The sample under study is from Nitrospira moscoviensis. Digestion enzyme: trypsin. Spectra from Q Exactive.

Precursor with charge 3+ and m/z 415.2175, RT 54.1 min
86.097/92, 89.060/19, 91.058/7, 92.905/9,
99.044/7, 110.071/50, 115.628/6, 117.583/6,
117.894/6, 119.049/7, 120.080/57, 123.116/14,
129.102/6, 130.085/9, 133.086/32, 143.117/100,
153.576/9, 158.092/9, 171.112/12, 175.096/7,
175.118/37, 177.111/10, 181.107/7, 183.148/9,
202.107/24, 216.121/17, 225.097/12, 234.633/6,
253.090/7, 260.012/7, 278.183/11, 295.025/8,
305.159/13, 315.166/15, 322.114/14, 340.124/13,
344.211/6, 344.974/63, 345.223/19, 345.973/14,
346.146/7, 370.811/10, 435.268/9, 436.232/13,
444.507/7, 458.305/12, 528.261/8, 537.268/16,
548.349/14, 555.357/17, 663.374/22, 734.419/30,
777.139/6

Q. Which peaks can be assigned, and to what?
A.
175.118	y1 +R
435.268	y3 +LF
548.349	y4 +I
663.374	y5 +D
734.419	y6 +A
436.232	y7++ +H
537.268	y9++ +SD
171.112	b2 +GL
158.092	y1-NH3
305.159	y2-NH3
528.261	y9-H2O++
143.117	a2
225.097	internal-DH-CO
253.090	internal-DH
322.114	internal-SDH-H2O
340.124	internal-SDH
86.097	imm(L/I)
110.071	imm(H)
120.080	imm(F)

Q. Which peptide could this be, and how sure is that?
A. GLSDHADILFR
Confidence in the match: 99%
Also possible: none close

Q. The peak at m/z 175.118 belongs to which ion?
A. m/z 175.118 represents y1, namely the last residue (R), charge 1+.